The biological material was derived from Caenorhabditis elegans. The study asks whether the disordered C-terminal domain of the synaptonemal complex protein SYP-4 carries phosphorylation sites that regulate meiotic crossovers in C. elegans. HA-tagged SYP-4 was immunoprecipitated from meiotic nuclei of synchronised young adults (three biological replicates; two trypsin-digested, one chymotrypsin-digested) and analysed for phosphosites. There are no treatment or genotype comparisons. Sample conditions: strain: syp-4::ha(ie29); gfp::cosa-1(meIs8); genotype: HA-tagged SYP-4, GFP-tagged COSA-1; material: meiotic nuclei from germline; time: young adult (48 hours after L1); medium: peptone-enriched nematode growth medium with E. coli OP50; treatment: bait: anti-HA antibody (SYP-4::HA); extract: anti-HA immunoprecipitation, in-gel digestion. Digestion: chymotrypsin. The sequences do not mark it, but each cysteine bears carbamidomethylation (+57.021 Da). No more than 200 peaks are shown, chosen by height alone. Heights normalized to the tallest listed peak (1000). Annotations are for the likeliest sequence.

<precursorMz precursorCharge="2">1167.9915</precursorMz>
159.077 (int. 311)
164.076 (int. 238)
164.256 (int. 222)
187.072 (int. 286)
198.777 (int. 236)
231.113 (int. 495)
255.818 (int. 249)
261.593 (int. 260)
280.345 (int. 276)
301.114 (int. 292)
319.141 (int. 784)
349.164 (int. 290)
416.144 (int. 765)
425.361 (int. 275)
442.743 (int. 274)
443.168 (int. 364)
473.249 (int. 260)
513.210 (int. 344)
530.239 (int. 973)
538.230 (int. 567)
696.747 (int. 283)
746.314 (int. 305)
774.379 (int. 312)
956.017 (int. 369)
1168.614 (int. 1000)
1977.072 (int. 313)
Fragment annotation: 319.141 -> y2; 530.239 -> y4; 746.314 -> y6; 187.072 -> b2; 301.114 -> b3; 416.144 -> b4; 513.210 -> y4-NH3; 159.077 -> a2; 349.164 -> internal PNH
Peptide matches: {"DANDITNGGEITLCDTDPNHY": 0.90}
Cleavages seen: 6 of 20 | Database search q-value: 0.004 | Protein match: Aspartic protease 3 (asp-3, P55956) | Protein positions: 220-240 | Organism: Caenorhabditis elegans | Measured neutral mass: 2333.968 Da | Order not fixed by the main ion series: D1-A2, I5-D15, T16-D17, P18-N19, H20-Y21